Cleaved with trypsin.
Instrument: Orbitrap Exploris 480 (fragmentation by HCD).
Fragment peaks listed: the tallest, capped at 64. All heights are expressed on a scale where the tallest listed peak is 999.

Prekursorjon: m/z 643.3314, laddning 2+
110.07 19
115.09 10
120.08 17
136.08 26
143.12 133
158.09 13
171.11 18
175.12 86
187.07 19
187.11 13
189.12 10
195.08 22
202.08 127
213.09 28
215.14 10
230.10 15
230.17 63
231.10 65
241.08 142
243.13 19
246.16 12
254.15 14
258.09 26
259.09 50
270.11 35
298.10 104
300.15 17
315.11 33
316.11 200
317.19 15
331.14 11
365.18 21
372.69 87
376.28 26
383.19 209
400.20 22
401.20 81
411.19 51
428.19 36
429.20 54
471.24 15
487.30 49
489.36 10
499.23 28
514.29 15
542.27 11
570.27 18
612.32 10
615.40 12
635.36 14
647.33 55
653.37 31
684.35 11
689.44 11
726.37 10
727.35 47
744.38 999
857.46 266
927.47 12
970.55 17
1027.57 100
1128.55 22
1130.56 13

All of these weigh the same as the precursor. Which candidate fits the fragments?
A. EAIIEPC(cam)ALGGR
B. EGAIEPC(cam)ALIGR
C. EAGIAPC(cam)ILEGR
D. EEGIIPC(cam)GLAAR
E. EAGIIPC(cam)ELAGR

(D)

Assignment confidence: confident, 99%
Identified fragments:
mz,ion
143.12,internal GI-28
158.09,y1-17
171.11,internal GI
175.12,y1
187.07,internal EG
230.10,internal PC(cam)-28
231.10,a2
241.08,b2-18
246.16,y2
258.09,internal PC(cam)
259.09,b2
298.10,b3-18
300.15,internal EGI
315.11,internal PC(cam)G
316.11,b3
317.19,y3
331.14,internal C(cam)GL
372.69,y7^2
401.20,a4
411.19,b4-18
428.19,internal IPC(cam)G
429.20,b4
487.30,y5
499.23,internal PC(cam)GLA
514.29,y10^2
570.27,internal PC(cam)GLAA
647.33,y6
727.35,y7-17
744.38,y7
857.46,y8
970.55,y9
1027.57,y10